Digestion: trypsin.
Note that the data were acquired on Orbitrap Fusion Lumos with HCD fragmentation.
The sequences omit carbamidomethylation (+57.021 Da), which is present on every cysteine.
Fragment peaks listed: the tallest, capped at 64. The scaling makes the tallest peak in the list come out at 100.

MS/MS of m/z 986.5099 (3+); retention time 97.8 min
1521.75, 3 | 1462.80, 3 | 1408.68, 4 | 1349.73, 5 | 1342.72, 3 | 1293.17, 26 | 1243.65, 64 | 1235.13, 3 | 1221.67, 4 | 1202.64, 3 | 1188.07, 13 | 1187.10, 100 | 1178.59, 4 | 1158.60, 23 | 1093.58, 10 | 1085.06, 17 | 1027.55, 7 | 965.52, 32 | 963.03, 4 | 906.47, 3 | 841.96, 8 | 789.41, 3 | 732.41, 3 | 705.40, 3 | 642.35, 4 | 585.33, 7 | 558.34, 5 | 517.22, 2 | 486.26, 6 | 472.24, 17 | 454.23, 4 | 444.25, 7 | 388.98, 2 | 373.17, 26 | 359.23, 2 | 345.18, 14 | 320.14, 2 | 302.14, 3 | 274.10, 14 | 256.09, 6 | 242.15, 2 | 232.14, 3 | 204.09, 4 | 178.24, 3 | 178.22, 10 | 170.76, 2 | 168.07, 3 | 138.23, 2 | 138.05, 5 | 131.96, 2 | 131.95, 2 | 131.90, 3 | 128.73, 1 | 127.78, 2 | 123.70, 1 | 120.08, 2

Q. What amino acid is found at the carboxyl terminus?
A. R (arginine).

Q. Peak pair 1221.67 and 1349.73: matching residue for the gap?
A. Between the peaks lies a gap of 128.06, matching glutamine (Q), for which the residue mass is 128.06.

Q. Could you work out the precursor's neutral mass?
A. 2956.508 Da [(m/z − 1.00728) × 3].

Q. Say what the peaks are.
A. [(232.14, "y2 +GR"), (558.34, "y6"), (705.40, "y7 +F"), (965.52, "y9 +PY"), (1093.58, "y10 +Q"), (1221.67, "y11 +K"), (1349.73, "y12 +Q"), (1462.80, "y13 +L"), (841.96, "y15++ +GY"), (906.47, "y16++ +E"), (963.03, "y17++ +L"), (1027.55, "y18++ +E"), (1085.06, "y19++ +D"), (1158.60, "y20++ +F"), (1187.10, "y21++ +G"), (1243.65, "y22++ +L"), (1293.17, "y23++ +V"), (1342.72, "y24++ +V"), (274.10, "b3 +ASD"), (373.17, "b4 +V"), (472.24, "b5 +V"), (585.33, "b6 +L"), (642.35, "b7 +G"), (789.41, "b8 +F"), (1178.59, "y21-NH3++"), (1235.13, "y22-NH3++"), (256.09, "b3-H2O"), (454.23, "b5-H2O"), (345.18, "a4"), (444.25, "a5"), (242.15, "internal LQ"), (302.14, "internal SDV"), (120.08, "F immonium")]

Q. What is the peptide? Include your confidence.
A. ASDVVLGFDELEGYLQKQPYFGAVVGR
Estimated probability: 99%
Lower-ranked matches: n/a

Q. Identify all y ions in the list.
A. y2, y6, y7, y9, y10, y11, y12, y13, y15, y16, y17, y18, y19, y20, y21, y22, y23 and y24.